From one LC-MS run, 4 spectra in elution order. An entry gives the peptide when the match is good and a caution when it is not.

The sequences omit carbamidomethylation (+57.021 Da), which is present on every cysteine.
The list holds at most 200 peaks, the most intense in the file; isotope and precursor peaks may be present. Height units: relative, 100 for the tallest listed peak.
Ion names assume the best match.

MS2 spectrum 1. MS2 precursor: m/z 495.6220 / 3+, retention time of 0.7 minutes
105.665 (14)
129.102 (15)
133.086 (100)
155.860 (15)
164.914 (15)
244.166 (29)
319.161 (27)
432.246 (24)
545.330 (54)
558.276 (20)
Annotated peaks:
y3 319.161
y4 432.246
y5 545.330
b6 558.276
y1-H2O 129.102
Peptide call: LNAMGAVGLILLGDK 90%
Precursor mass error: +0.6 ppm
Share of listed intensity explained: 45%
Cleavages seen: 4 of 14

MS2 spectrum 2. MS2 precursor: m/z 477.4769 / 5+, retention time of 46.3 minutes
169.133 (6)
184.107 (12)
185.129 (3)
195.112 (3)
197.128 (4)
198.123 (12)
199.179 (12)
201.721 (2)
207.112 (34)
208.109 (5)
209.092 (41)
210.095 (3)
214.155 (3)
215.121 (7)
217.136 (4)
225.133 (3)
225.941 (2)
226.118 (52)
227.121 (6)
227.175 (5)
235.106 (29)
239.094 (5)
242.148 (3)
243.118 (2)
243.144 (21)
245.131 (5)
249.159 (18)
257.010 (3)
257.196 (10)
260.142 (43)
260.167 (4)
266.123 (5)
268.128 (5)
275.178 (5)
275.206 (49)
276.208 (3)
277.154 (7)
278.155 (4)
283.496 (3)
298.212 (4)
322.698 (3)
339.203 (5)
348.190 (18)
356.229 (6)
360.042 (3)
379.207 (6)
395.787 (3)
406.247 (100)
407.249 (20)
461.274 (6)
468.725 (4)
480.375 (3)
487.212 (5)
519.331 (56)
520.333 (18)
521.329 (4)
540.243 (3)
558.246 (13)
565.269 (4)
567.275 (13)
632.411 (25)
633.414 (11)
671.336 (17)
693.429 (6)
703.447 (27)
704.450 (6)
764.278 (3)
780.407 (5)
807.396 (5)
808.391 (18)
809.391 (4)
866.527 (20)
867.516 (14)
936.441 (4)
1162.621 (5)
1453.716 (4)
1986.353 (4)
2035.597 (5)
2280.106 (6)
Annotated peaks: none
Peptide call: unknown

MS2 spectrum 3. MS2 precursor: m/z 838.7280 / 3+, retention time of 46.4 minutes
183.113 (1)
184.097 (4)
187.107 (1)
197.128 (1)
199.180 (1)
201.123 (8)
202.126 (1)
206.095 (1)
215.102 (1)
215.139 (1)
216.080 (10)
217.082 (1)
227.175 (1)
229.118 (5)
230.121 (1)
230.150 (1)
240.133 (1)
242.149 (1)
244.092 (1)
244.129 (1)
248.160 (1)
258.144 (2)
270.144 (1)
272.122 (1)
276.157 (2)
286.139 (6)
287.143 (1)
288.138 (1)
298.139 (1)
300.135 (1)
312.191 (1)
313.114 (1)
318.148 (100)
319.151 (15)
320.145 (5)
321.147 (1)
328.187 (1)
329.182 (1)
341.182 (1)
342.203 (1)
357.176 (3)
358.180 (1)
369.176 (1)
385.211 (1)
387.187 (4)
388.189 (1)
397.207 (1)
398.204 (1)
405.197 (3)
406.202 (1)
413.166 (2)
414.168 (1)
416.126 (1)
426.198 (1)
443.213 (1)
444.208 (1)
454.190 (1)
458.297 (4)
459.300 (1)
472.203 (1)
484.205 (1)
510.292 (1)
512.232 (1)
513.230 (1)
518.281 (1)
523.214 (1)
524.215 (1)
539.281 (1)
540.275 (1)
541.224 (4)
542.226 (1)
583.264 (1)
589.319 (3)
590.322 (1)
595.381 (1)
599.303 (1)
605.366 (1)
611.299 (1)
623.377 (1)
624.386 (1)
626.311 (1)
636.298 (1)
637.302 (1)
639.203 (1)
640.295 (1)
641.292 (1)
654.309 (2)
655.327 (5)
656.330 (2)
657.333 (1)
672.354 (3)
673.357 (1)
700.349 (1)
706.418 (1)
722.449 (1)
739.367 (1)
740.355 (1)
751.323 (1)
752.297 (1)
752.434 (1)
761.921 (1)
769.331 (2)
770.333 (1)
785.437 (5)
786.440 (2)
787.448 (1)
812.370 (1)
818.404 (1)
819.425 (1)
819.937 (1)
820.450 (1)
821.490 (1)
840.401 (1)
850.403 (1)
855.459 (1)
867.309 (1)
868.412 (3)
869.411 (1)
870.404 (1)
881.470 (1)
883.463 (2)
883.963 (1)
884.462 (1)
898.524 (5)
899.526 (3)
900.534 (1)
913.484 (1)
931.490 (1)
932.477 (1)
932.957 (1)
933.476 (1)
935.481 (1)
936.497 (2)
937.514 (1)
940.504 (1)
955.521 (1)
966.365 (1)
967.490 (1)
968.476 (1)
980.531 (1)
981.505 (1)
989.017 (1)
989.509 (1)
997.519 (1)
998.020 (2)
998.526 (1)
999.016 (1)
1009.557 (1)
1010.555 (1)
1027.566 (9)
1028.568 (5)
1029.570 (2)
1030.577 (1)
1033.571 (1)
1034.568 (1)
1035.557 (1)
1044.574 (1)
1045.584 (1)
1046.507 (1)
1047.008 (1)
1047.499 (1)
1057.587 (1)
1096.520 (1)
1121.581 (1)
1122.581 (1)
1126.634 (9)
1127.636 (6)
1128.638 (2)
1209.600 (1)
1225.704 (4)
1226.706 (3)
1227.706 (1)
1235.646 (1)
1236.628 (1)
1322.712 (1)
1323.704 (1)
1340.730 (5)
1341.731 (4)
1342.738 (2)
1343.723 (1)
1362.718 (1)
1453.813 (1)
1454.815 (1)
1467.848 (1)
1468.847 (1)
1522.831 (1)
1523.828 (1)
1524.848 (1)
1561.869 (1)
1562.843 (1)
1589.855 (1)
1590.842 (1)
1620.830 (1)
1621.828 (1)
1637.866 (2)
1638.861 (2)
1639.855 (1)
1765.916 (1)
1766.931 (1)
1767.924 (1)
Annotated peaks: none
Peptide call: no confident match

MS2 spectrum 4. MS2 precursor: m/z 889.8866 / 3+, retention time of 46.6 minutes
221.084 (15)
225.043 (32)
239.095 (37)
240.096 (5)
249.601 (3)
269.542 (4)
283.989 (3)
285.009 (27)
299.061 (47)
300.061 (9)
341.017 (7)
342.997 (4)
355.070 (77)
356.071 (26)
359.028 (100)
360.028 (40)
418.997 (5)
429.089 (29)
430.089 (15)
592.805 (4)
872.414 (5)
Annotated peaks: none
Peptide call: unidentified

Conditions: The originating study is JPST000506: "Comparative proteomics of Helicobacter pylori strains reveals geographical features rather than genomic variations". The sample: organism: Helicobacter pylori. The peptides result from digestion with trypsin.